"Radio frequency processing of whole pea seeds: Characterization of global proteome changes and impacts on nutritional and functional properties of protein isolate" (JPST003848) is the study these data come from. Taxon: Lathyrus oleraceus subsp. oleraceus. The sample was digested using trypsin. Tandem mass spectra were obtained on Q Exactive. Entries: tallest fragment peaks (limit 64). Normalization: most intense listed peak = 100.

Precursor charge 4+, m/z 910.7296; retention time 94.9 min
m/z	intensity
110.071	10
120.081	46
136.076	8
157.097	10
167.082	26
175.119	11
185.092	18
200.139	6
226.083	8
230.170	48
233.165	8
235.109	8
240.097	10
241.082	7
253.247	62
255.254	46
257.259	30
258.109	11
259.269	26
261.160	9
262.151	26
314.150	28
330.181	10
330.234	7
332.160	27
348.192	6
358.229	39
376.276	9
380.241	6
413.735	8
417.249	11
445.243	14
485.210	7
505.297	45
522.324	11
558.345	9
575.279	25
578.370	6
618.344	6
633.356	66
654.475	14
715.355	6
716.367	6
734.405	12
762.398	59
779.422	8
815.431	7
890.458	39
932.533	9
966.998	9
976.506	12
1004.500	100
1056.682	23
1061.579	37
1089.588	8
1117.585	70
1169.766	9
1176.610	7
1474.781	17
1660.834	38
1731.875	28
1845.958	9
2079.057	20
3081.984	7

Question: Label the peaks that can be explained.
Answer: y1+ (175.119), y2+ (262.151), y5+ (575.279), y6+ (932.533), y7+ (1061.579), y8+ (1176.610), y11+ (1474.781), y13+ (1660.834), y14+ (1731.875), y17+ (2079.057), b1+ (358.229), b2+ (505.297), b3+ (633.356), b4+ (762.398), b5+ (890.458), b6+ (1004.500), b7+ (1117.585), a1+ (330.234), a4+ (734.405), a6+ (976.506), a7+ (1089.588), int(PS-CO) (157.097), int(PS-H2O) (167.082), int(PS) (185.092), int(FL-CO) (233.165), int(SF) (235.109), int(QE-H2O) (240.097), int(QE) (258.109), int(FL) (261.160), int(PSF-H2O) (314.150), int(SFL-H2O) (330.181), int(PSF) (332.160), int(SFL) (348.192), int(LPSF) (445.243), imm. F (120.081), cleaved tag (230.170)

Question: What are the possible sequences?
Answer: (tmt)-QFQEQNLPSFLFSLAGELANDEK(tmt)PSESR (probable)

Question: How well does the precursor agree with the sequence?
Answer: m/z calculated: 910.7228. Resulting error: +7.4 ppm.

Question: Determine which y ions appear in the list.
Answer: y1, y2, y5, y6, y7, y8, y11, y13, y14 and y17.